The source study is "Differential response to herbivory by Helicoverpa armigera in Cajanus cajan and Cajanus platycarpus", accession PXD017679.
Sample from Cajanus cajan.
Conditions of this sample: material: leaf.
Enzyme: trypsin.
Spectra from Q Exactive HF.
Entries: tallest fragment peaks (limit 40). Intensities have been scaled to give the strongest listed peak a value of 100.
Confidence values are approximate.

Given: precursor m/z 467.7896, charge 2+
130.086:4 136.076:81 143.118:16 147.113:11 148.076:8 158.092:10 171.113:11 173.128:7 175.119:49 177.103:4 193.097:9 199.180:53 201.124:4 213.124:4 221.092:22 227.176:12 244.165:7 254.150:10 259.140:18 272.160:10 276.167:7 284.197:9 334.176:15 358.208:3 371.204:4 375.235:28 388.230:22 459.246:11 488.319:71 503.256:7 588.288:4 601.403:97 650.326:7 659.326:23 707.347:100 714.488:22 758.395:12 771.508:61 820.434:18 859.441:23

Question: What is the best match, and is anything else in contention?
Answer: YGILLVTR - confident, 99%

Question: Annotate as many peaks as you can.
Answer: 136.076 imm Y | 143.118 internal GI-CO | 158.092 y1-NH3 | 171.113 internal GI | 173.128 internal VT-CO | 175.119 y1 | 193.097 a2 | 199.180 internal IL-CO | 201.124 internal VT | 221.092 b2 | 227.176 internal IL | 259.140 y2-NH3 | 276.167 y2 | 284.197 internal GIL | 334.176 b3 | 358.208 y3-NH3 | 375.235 y3 | 488.319 y4 | 601.403 y5 | 714.488 y6 | 771.508 y7

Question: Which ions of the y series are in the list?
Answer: y1, y2, y3, y4, y5, y6 and y7.

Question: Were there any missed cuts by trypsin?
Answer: No, none.

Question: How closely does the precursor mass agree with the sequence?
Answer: Error in ppm: -0.1 (calculated m/z 467.7897).